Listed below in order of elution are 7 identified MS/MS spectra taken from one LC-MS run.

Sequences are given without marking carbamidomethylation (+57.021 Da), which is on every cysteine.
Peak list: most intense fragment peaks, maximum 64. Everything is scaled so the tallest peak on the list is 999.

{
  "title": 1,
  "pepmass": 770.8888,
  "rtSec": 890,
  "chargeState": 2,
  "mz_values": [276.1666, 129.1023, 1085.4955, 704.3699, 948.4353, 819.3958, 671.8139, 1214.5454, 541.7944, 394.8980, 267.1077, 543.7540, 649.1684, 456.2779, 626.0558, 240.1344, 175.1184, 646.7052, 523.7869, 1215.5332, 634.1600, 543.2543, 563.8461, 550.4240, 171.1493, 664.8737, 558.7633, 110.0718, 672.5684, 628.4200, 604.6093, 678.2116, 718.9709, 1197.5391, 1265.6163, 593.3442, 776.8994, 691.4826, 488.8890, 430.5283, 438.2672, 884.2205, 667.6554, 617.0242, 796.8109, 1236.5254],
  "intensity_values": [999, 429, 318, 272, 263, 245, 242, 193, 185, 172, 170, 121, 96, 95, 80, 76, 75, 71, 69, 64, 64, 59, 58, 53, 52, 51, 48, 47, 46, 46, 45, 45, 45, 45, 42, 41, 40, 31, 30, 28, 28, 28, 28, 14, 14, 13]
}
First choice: VVKEHEDANKDTR (prob. 0.99)
PTMs: none | Error: -0.7 ppm | Bonds covered: 8 of 12
Fragment matches:
y2	276.1666
y9	1085.4955
y6	704.3699
y8	948.4353
y7	819.3958
y11^2	671.8139
y10	1214.5454
internal EH	267.1077
b4	456.2779
y1	175.1184
y9^2	543.2543
a2	171.1493
imm. H	110.0718
b11	1265.6163
b5	593.3442
b4-H2O	438.2672

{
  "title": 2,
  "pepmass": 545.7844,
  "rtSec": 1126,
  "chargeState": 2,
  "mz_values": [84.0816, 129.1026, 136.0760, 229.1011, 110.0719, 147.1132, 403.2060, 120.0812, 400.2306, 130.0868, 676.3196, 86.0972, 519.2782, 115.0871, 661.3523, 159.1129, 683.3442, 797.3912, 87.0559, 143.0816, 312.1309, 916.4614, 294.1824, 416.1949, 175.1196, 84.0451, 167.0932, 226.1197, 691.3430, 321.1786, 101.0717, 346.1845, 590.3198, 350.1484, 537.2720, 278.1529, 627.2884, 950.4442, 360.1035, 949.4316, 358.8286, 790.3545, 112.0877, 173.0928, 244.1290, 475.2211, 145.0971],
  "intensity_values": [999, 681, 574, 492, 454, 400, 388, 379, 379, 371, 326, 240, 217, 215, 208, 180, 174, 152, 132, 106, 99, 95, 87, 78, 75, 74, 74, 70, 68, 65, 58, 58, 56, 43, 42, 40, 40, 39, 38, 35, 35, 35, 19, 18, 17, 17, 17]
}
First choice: RKDPADNFK (prob. 0.95)
PTMs: none | Error: -2.3 ppm | Bonds covered: 4 of 8
Fragment matches:
imm. K-NH3	84.0816
y1-H2O	129.1026
y1	147.1132
imm. F	120.0812
b3	400.2306
y1-NH3	130.0868
b6	683.3442
b7	797.3912
imm. N	87.0559
y8-H2O	916.4614
y2	294.1824
y6	691.3430
prec-NH3^2	537.2720
imm. R-NH3	112.0877

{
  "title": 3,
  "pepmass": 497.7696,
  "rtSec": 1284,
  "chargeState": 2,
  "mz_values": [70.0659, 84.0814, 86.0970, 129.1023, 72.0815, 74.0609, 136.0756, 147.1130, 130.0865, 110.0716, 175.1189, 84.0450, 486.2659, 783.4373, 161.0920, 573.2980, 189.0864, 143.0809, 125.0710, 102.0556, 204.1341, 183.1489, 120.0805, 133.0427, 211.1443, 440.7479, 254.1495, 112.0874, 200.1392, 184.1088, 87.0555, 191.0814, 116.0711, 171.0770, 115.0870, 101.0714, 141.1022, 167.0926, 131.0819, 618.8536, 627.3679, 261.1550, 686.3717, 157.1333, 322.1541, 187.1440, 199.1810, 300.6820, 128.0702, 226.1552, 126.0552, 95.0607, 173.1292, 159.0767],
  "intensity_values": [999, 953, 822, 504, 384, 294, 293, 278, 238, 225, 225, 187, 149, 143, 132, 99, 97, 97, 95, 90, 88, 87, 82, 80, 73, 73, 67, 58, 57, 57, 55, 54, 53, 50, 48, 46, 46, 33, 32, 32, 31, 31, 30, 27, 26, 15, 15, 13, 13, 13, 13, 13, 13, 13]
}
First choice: NPPLSPQGGK (prob. 0.99)
PTMs: none | Error: +0.3 ppm | Bonds covered: 7 of 9
Fragment matches:
imm. P	70.0659
imm. K-NH3	84.0814
imm. L/I	86.0970
y1-H2O	129.1023
y1	147.1130
y1-NH3	130.0865
imm. Q-NH3	84.0450
y5	486.2659
y8	783.4373
y6	573.2980
y2	204.1341
y9^2	440.7479
a2	184.1088
a1	87.0555
imm. Q	101.0714
y3	261.1550

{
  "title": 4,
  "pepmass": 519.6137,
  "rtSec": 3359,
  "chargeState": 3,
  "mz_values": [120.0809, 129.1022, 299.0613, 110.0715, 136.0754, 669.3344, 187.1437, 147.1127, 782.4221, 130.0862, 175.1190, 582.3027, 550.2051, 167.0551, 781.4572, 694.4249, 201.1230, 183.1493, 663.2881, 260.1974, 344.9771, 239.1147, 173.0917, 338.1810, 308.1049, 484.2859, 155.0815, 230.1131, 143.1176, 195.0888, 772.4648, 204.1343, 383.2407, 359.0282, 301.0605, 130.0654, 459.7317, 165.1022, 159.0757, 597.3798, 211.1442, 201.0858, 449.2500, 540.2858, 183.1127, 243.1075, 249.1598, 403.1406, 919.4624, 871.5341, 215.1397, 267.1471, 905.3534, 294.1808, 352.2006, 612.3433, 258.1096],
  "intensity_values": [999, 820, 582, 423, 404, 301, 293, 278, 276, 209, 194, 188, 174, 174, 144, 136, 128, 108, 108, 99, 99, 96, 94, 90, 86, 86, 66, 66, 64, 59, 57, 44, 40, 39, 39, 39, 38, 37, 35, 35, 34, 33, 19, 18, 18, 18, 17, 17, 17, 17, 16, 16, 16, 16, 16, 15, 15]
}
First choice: FCQNILSPLTHVK (prob. 0.99)
PTMs: only the fixed ones | Error: +0.8 ppm | Bonds covered: 9 of 12
Fragment matches:
imm. F	120.0809
y1-H2O	129.1022
imm. H	110.0715
y1	147.1127
y1-NH3	130.0862
b4	550.2051
y7	781.4572
y6	694.4249
b5	663.2881
internal THV	338.1810
b2	308.1049
y4	484.2859
y3	383.2407
y5	597.3798
internal PLTH	449.2500
internal CQN	403.1406
internal LTH	352.2006

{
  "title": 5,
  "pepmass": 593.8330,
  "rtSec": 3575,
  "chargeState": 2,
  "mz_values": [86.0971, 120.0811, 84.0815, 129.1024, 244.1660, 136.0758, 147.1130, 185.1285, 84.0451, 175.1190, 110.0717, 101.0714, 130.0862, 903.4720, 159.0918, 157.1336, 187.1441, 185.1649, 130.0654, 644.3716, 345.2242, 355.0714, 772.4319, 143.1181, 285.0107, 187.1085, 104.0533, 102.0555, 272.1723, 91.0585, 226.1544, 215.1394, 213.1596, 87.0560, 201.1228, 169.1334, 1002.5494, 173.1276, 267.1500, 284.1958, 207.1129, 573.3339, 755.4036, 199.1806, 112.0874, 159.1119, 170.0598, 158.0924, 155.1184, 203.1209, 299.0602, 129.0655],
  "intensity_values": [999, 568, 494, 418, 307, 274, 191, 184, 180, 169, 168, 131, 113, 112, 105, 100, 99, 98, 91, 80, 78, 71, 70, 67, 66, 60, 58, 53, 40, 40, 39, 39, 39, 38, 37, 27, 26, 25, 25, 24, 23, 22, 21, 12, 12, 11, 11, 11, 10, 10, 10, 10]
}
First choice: LAVMQALDVAR (prob. 0.99)
PTMs: none | Error: -2.1 ppm | Bonds covered: 7 of 10
Fragment matches:
imm. L/I	86.0971
b2	185.1285
imm. Q-NH3	84.0451
y1	175.1190
imm. Q	101.0714
y8	903.4720
a2	157.1336
y6	644.3716
y3	345.2242
y7	772.4319
imm. M	104.0533
y9	1002.5494
b3	284.1958
y5	573.3339
y7-NH3	755.4036
imm. R-NH3	112.0874
y1-NH3	158.0924

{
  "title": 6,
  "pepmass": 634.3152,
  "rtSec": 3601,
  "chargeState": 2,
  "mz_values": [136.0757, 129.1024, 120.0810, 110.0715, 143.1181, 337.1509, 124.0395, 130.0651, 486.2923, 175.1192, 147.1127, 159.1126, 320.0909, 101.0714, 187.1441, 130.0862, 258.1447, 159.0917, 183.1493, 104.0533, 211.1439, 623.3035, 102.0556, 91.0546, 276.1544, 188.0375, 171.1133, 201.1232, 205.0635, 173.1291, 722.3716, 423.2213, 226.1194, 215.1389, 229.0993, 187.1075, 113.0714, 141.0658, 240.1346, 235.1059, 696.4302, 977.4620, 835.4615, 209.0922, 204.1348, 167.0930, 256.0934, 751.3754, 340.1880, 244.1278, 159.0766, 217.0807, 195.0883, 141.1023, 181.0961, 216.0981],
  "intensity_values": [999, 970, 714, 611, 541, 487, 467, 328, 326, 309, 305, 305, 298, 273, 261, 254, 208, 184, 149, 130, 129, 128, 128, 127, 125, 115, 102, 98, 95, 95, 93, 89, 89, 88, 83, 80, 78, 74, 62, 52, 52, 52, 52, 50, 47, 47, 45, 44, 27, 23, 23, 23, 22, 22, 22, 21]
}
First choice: GM[Oxidation]DLLVAEFEK (prob. 0.99)
PTMs: oxidation on M2 | Error: -0.6 ppm | Bonds covered: 8 of 10
Fragment matches:
y1-H2O	129.1024
imm. F	120.0810
y1	147.1127
b3	320.0909
y1-NH3	130.0862
y2-H2O	258.1447
imm. M	104.0533
y5	623.3035
imm. E	102.0556
y2	276.1544
b2	205.0635
y6	722.3716
y3	423.2213
b2-CH4SO	141.0658
y7	835.4615
b3-CH4SO	256.0934

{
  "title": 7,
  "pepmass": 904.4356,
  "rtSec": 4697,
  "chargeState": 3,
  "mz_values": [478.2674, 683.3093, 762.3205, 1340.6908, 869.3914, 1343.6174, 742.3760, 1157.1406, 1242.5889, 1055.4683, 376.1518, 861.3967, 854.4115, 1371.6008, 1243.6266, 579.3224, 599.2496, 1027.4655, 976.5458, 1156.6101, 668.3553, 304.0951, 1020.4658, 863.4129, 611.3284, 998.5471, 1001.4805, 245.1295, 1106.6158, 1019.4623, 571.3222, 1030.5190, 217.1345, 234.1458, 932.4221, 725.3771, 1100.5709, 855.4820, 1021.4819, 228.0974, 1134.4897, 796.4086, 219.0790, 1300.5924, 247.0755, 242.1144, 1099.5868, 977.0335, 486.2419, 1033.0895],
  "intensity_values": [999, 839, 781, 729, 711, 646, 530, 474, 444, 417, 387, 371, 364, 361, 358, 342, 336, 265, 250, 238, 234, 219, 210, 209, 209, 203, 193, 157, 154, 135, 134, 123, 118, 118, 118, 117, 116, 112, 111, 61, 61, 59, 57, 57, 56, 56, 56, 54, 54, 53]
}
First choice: NPAREDWWTGSAPSGPFIYTPFSK (prob. 0.99)
PTMs: none | Error: +1.2 ppm | Bonds covered: 12 of 23
Fragment matches:
y4	478.2674
b6	683.3093
y12	1340.6908
b7	869.3914
a12	1343.6174
y6	742.3760
b8	1055.4683
b12	1371.6008
y11	1243.6266
y5	579.3224
y10	1156.6101
internal PF	245.1295
internal PF-CO	217.1345
y2	234.1458
b11	1300.5924
internal PSG	242.1144
y9	1099.5868

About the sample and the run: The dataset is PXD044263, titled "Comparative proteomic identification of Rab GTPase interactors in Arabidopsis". Species sampled: Arabidopsis thaliana. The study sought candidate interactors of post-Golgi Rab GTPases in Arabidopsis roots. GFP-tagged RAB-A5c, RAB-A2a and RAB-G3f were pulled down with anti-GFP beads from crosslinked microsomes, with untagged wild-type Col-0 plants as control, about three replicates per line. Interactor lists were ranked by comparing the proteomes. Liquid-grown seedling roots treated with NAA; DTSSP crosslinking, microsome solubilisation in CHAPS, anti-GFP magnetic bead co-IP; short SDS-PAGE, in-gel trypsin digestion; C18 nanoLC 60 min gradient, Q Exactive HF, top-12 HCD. Sample details: strain: Col-0; material: roots; treatment: naphthyl acetic acid; dose: 5 µM; time: 3 days after treatment (17 days growth); medium: 0.3x Murashige and Skoog, 1% sucrose, liquid; extract: anti-GFP co-immunoprecipitation of crosslinked microsomes. The enzyme used for digestion was trypsin.